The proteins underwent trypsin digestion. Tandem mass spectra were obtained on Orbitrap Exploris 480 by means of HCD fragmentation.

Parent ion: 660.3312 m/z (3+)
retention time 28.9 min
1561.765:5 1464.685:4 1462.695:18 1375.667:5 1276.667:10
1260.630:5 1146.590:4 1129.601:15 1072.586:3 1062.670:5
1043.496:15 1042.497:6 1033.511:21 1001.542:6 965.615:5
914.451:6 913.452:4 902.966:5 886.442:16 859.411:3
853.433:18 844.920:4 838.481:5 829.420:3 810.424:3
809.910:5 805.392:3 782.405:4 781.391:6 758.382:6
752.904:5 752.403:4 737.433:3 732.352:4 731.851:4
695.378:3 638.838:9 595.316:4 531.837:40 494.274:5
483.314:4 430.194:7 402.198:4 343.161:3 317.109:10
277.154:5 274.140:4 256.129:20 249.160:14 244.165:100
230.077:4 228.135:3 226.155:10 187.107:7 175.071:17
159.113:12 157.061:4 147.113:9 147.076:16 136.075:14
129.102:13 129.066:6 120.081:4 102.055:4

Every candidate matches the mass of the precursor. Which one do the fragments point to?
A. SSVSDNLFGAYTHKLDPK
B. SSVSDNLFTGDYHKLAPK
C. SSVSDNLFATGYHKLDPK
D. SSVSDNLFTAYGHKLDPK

Chosen: A (SSVSDNLFGAYTHKLDPK).

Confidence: 90%
Interpreted peaks: imm(F) 120.081, int. GA 129.066, y1-H2O 129.102, imm(Y) 136.075, a2 147.076, y1 147.113, b2-H2O 157.061, int. SV-CO 159.113, b2 175.071, int. SV 187.107, y2-H2O 226.155, int. NL 228.135, int. DN 230.077, y2 244.165, b3-H2O 256.129, b3 274.140, int. SDN 317.109, b4-H2O 343.161, int. SDNL 430.194, int. HKLD 494.274, y11²⁺ 638.838, y12²⁺ 695.378, y6 737.433, y13²⁺ 752.403, y13²⁺+i 752.904, y14²⁺ 809.910, y7 838.481, y15-NH3²⁺ 844.920, y15²⁺ 853.433, b16-H2O²⁺ 859.411, y16²⁺ 902.966, y8 1001.542, y9 1072.586, y10 1129.601, y11 1276.667